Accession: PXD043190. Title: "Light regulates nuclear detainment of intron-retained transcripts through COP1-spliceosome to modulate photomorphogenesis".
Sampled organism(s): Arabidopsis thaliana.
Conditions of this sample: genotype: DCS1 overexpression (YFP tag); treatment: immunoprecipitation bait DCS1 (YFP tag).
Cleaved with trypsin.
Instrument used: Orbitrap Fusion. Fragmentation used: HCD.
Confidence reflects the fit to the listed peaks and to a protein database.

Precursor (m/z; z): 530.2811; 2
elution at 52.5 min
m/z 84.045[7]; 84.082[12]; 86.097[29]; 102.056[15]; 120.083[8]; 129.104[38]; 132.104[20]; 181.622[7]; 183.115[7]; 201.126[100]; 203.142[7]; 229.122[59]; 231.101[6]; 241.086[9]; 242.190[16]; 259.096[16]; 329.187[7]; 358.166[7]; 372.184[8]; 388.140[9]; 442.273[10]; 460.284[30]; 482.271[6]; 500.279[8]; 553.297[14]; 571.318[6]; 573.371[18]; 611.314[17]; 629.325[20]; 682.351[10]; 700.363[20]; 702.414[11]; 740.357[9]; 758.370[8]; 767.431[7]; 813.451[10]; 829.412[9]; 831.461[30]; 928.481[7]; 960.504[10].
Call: VEEELKEAL (secure, 99%)
Formula: C46H78N10O18
Theoretical neutral mass: 1058.5496 Da
Precursor error: -1.8 ppm
Matched intensity: 71%
Bonds covered: 7 of 8
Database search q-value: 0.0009
Specificity: one end was not made by the enzyme
Order not shown by the fragments: K6-E7
Fragment annotation: 84.045 E-H2O immonium, 84.082 K-NH3 immonium, 86.097 L/I immonium, 102.056 E immonium, 132.104 y1, 201.126 a2, 203.142 y2, 229.122 b2, 231.101 internal-EE-CO, 241.086 internal-EE-H2O, 242.190 internal-LK, 259.096 internal-EE, 329.187 internal-KEA, 358.166 b3, 372.184 internal-EEL, 388.140 internal-EEE, 442.273 y4-H2O, 460.284 y4, 500.279 internal-EELK, 573.371 y5, 702.414 y6, 813.451 y7-H2O, 831.461 y7, 928.481 b8, 960.504 y8